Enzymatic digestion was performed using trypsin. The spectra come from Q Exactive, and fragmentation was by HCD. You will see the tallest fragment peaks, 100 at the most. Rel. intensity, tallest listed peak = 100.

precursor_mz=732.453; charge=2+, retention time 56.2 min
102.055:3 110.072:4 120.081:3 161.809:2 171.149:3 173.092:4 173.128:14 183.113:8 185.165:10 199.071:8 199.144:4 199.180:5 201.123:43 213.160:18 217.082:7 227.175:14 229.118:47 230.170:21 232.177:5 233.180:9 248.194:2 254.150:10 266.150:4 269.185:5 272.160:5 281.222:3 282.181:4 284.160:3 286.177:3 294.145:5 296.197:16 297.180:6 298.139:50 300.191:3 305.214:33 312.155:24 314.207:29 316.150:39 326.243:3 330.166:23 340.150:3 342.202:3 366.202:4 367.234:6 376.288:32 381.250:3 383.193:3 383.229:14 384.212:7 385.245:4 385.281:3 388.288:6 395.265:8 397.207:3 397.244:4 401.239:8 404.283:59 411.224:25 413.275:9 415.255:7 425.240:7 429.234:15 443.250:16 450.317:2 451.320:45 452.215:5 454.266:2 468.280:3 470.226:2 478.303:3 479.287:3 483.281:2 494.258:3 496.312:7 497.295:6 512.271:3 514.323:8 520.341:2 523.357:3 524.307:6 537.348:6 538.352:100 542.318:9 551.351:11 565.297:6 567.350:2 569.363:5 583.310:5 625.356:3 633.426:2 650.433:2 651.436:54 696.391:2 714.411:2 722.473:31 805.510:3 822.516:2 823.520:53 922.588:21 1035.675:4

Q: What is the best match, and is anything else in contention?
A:
1. VESLLVTAISK[TMTpro] (99%)

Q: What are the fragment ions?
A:
- 102.055: imm(E)
- 173.092: internal TA
- 185.165: internal LV-CO
- 199.071: internal ES-H2O
- 199.180: internal LL-CO
- 201.123: a2
- 213.160: internal LV
- 217.082: internal ES
- 227.175: internal LL
- 229.118: b2
- 254.150: internal VTA-H2O
- 272.160: internal VTA
- 286.177: internal TAI
- 296.197: internal SLL-H2O
- 298.139: b3-H2O
- 305.214: intact tag
- 312.155: internal ESL-H2O
- 314.207: internal SLL
- 316.150: b3
- 326.243: internal LLV
- 330.166: internal ESL
- 385.245: internal LVTA
- 401.239: a4
- 411.224: b4-H2O
- 413.275: internal SLLV
- 429.234: b4
- 443.250: internal ESLL
- 451.320: y1
- 514.323: a5
- 520.341: y2-H2O
- 524.307: b5-H2O
- 538.352: y2
- 542.318: b5
- 633.426: y3-H2O
- 651.436: y3
- 722.473: y4
- 805.510: y5-H2O
- 823.520: y5
- 922.588: y6
- 1035.675: y7

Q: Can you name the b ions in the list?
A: b2, b3, b4 and b5.

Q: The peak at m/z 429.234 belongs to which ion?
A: The peak at m/z 429.234 is b4: the first 4 residues (VESL), charge 1+.